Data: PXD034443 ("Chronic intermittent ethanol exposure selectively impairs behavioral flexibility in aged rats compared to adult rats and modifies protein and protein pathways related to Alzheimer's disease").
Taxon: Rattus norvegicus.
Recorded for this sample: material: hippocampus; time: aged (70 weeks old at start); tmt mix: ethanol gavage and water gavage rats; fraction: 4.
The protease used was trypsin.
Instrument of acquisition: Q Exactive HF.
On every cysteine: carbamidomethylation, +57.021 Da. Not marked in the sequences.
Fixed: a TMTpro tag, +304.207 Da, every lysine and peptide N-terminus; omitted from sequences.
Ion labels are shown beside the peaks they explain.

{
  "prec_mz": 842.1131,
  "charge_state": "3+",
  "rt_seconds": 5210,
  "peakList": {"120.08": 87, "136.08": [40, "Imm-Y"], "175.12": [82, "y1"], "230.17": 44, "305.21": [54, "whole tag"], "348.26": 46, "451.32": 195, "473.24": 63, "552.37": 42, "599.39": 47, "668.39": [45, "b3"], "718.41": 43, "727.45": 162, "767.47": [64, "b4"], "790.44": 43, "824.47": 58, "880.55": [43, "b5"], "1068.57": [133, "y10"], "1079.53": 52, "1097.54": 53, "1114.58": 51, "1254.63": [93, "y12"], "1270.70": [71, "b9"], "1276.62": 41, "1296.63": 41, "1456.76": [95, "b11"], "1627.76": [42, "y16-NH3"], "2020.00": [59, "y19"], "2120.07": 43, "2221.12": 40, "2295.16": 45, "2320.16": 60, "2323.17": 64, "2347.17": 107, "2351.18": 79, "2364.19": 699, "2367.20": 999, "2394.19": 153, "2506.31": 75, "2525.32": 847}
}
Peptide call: TVYVLPVGDADATVVATTSYR and a sodium ion in place of a proton (+21.982 Da), position not fixed by the fragments
Posterior probability: 40%
Alternative assignments: something else, probability 60%